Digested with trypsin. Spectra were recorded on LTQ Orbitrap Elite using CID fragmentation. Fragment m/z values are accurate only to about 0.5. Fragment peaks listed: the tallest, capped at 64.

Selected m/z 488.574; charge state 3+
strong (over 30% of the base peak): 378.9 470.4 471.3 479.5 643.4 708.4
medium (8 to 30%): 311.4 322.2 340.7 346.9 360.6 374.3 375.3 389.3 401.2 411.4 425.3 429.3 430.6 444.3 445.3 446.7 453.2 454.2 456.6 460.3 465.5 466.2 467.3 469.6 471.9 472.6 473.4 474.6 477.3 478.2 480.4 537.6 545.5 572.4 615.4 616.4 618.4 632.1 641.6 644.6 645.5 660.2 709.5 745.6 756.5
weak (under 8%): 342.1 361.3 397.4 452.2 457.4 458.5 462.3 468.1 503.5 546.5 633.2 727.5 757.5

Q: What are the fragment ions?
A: y3+ +YDK (425.3), y4+ +M(+15.99) (572.4), y5+ +A (643.4), y6+ +I (756.5), y6++ (378.9), y7++ +Y (460.3), b5+ (545.5), b6+ +Y (708.4), b7++ +I (411.4), y5+ 13C (644.6), b6+ 13C (709.5), y6+ 13C (757.5)

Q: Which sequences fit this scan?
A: KSIDTYIAM(+15.99)YDK (confidence 98%)

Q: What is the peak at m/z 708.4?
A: The peak at m/z 708.4 is the ion b6+, which here means the first 6 residues (KSIDTY), charge 1+.